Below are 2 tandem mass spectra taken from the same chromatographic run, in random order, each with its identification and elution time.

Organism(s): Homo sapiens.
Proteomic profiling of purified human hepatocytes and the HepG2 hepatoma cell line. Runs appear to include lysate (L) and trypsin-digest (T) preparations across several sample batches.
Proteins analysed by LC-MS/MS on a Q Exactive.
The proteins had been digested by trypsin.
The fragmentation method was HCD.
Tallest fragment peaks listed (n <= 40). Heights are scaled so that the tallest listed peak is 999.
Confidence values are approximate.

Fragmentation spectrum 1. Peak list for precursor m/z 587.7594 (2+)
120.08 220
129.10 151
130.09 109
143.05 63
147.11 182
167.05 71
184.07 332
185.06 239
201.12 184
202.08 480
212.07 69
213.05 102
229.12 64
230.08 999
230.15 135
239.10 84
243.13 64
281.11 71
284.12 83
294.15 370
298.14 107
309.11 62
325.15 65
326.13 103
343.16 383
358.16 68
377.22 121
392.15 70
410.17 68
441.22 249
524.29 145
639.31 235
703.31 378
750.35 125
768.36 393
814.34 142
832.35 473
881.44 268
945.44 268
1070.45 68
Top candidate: NDLEDFFM[Oxidation]K
Match confidence: 99%
Fragment annotation: b_2 = 230.08 | a_2 = 202.08 | y_6 = 832.35 | y_6-CH4SO = 768.36 | b_3 = 343.16 | y_5 = 703.31 | y_2 = 294.15 | y_7 = 945.44 | y_7-CH4SO = 881.44 | y_3 = 441.22 | y_5-CH4SO = 639.31 | immonium F = 120.08 | internal DL-CO = 201.12 | y_1 = 147.11 | y_1-H2O = 129.10 | y_4-CH4SO = 524.29 | y_6-H2O = 814.34 | y_2-CH4SO = 230.15 | y_3-CH4SO = 377.22 | y_1-NH3 = 130.09 | b_3-NH3 = 326.13 | b_2-NH3 = 213.05 | internal EDF = 392.15 | b_2-H2O = 212.07 | internal DFF = 410.17 | internal DLE = 358.16 | b_3-H2O = 325.15 | internal DL = 229.12 | internal LE = 243.13
RT (min): 143.9

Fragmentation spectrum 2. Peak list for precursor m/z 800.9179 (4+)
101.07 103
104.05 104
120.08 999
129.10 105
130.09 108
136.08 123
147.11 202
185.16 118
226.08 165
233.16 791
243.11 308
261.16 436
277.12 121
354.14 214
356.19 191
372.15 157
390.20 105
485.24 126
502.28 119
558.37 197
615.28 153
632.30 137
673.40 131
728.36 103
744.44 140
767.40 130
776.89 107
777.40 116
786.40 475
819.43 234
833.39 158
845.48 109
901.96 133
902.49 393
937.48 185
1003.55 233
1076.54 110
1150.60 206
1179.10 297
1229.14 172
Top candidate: LFENQLVGPESIAHIGDVMFTGTADGRVVK
Match confidence: 99%
Fragment annotation: immonium F = 120.08 | a_2 = 233.16 | y_23^3 = 786.40 | b_2 = 261.16 | internal NQ = 243.11 | y_23^2 = 1179.10 | y_24^3 = 819.43 | y_10 = 1003.55 | internal ENQ-H2O = 354.14 | y_1 = 147.11 | y_5 = 558.37 | internal NQL = 356.19 | y_18^2 = 937.48 | internal ENQ = 372.15 | b_5-NH3 = 615.28 | y_7 = 744.44 | b_5 = 632.30 | y_17^2 = 901.96 | y_6 = 673.40 | y_22^3 = 767.40 | internal ENQL = 485.24 | internal FE = 277.12 | y_10^2 = 502.28 | y_15^2 iso1 = 777.40 | y_8 = 845.48 | y_1-NH3 = 130.09 | y_15^2 = 776.89 | b_3 = 390.20 | y_1-H2O = 129.10 | immonium M = 104.05 | immonium Q = 101.07 | b_6-NH3 = 728.36
RT (min): 207.5